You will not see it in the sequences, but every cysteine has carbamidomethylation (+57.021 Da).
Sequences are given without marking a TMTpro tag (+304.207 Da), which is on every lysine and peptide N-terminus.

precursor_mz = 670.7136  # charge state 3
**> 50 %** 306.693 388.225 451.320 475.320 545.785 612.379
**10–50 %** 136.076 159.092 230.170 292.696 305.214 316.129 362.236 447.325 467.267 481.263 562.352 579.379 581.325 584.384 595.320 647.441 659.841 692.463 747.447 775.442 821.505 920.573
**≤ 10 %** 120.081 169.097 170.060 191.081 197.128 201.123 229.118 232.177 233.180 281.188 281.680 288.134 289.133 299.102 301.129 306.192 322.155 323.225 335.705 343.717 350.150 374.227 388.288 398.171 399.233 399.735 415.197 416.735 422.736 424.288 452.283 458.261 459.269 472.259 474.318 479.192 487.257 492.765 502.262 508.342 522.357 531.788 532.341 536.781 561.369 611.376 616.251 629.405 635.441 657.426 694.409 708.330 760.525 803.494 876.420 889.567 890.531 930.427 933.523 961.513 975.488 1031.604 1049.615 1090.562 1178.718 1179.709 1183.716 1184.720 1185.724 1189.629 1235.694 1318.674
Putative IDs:
  GIHYWEVELQK (99%)
Theoretical neutral mass: 2009.1231 Da; Explained intensity: 76%; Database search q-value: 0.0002; Protein's organism: Homo sapiens; Measured neutral mass: 2009.119 Da; Order taken from the database: none
Interpreted peaks: imm(Y) at 136.076; imm(W) at 159.092; int. EV-CO at 201.123; int. EV at 229.118; y2-NH3²⁺ at 281.680; int. WE-CO at 288.134; int. HY at 301.129; whole tag at 305.214; b3²⁺ at 306.693; int. WE at 316.129; int. YW-CO at 322.155; int. YW at 350.150; b1 at 362.236; b4²⁺ at 388.225; int. WEV at 415.197; a2 at 447.325; y1 at 451.320; b5-H2O²⁺ at 472.259; b2 at 475.320; int. YWE at 479.192; b5²⁺ at 481.263; b6-H2O²⁺ at 536.781; b6²⁺ at 545.785; y2-H2O at 561.369; y2-NH3 at 562.352; y2 at 579.379; a3 at 584.384; b7²⁺ at 595.320; b3 at 612.379; int. HYWE at 616.251; b8²⁺ at 659.841; y3 at 692.463; a4 at 747.447; b4 at 775.442; y4-H2O at 803.494; y4 at 821.505; y5 at 920.573; a5 at 933.523; b5 at 961.513; y6-H2O at 1031.604; y6 at 1049.615; b6 at 1090.562; b7 at 1189.629; y7 at 1235.694; b8 at 1318.674
Apparently also in the isolation window: CNEPAVWSQLAK/3 at m/z 671.03, with y2 at 522.357; y3 at 635.441; b3 at 708.330; b5 at 876.420; b6 at 975.488

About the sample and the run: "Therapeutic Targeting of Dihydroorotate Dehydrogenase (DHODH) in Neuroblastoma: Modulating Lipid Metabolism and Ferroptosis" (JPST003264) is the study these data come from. Sample: Homo sapiens. The sample: strain: SK-N-BE(2)C; material: cells; medium: DMEM with 10% fetal bovine serum; mixed conditions: Regorafenib vs DMSO vehicle, DHODH shRNA knockdown vs LacZ control; fraction: fraction 7. Protease used: trypsin. Recorded with HCD fragmentation (instrument: Orbitrap Fusion Lumos).